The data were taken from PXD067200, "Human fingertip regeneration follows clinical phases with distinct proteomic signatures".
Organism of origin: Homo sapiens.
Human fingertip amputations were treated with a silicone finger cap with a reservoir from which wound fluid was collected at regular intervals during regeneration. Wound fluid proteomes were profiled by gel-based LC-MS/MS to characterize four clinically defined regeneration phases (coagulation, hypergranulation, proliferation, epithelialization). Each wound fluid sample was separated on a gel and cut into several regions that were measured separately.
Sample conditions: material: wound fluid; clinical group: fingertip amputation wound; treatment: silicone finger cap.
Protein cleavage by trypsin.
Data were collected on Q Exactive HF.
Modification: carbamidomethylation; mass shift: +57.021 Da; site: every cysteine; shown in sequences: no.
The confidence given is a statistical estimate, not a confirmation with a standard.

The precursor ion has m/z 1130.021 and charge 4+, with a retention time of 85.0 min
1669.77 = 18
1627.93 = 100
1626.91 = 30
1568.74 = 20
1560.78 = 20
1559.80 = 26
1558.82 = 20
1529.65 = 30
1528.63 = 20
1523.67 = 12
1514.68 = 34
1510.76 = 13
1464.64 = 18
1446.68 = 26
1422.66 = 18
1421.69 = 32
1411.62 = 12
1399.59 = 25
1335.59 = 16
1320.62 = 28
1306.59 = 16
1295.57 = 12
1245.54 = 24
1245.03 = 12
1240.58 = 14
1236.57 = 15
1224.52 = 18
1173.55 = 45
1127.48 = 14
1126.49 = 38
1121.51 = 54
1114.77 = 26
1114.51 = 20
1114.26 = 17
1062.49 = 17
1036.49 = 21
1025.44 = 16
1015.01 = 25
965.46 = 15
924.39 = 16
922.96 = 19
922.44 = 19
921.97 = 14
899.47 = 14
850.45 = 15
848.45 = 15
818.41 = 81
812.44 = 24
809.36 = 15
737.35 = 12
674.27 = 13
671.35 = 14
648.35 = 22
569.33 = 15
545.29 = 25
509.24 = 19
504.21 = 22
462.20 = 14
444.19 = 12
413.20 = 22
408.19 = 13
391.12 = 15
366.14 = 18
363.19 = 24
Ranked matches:
1. RDTANLFPQTSLTLHM[Oxidation]WPDTEGTFNVECLTTDHYTGGM[Oxidation]K (90%)
Formula: C195H294N52O66S3; Calculated monoisotopic mass: 4516.0410 Da; Intensity explained: 34%; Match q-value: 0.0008; Protein match: Ceruloplasmin (CP, P00450); Residues: 672-710; Taxon: Homo sapiens; Neutral mass: 4516.055 Da
Ions assigned: y4 = 408.19, y5 +T = 509.24, y7 +HY = 809.36, y8 +D = 924.39, y9 +T = 1025.44, y10 +T = 1126.49, y12 +CL = 1399.59, y13 +E = 1528.63, y22++ = 1245.03, y24++ +M[Oxidation]W = 1411.62, y34+++ = 1320.62, b6 = 671.35, b7 +F = 818.41, b14 = 1558.82, b15++ +H = 848.45, b16++ +M[Oxidation] = 921.97, b17++ +W = 1015.01, y9-H2O++ = 504.21, y10-CH4SO = 1062.49, y13-CH4SO = 1464.64, b23-NH3++ = 1306.59, y22++ iso1 = 1245.54
Probable second peptide in the scan: EFNAETFTFHADICTLSEK, charge 2, m/z 1130.51; its peaks: y3 = 363.19, b4 = 462.20, y6 = 737.35, y8 = 965.46, y9 = 1036.49, y10 = 1173.55, b11 = 1295.57, b13 = 1523.67, y13 = 1568.74